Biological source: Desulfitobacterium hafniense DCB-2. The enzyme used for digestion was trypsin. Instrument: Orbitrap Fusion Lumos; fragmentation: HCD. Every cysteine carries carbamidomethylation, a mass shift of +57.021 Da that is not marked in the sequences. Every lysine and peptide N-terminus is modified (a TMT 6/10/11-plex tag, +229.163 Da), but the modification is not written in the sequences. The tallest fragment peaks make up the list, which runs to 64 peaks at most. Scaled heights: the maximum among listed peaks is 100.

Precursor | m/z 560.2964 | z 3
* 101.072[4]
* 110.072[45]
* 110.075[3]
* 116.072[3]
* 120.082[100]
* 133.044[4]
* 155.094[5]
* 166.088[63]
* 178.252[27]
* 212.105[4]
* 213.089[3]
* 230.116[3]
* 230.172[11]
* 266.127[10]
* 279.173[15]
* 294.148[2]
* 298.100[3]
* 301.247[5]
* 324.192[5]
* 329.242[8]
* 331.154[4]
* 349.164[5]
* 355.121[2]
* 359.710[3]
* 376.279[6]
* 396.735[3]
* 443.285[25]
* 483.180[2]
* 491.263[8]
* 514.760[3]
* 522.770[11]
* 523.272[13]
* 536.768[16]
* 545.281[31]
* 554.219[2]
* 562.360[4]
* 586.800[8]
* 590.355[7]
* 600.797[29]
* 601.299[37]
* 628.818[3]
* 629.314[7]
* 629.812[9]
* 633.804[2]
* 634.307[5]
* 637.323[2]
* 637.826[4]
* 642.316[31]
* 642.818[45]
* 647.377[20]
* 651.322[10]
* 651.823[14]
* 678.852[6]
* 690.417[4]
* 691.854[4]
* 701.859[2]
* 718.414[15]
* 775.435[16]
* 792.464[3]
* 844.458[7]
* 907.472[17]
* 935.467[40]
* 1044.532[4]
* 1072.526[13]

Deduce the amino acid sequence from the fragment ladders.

The precursor ion at m/z 560.2964 carries charge 3+, so its neutral mass is 1677.867 Da.

b series | from N-terminus | start H+ (1.007):
b1 329.242: +328.235 = V with the terminal +229.16
b2 443.285: +114.043 = N
b3 590.355: +147.070 = F
b4 647.377: +57.022 = G
b5 718.414: +71.037 = A
b6 775.435: +57.021 = G
b7 935.467: +160.032 = C(+57.02)
b8 1072.526: +137.059 = H
Final b -> MH+ less water: 588.34 = unidentified residues

Combined: VNFGAGCH(588.34 Da). These steps give only the mass of each gap.

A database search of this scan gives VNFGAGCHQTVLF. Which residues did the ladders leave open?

QTVLF accounts for the 588.34 gap (calc. 588.327).
Its calculated mass is 1677.850 Da, and the precursor gives 1677.867.

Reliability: very strong
Fragment annotation:
101.072 → imm. Q
110.072 → imm. H
120.082 → imm. F
133.044 → imm. C(cam)
166.088 → y1
212.105 → int. QT-18
230.116 → int. QT
230.172 → intact tag
266.127 → int. HQ
279.173 → y2
298.100 → int. CH
301.247 → a1
329.242 → b1
355.121 → int. GCH
443.285 → b2
483.180 → int. GCHQ
536.768 → b8^2
562.360 → a3
590.355 → b3
600.797 → b9^2
601.299 → b9^2 isotope
642.316 → b10-18^2
642.818 → b10-18^2 isotope
647.377 → b4
651.322 → b10^2
651.823 → b10^2 isotope
690.417 → a5
691.854 → b11-18^2
718.414 → b5
775.435 → b6
907.472 → a7
935.467 → b7
1044.532 → a8
1072.526 → b8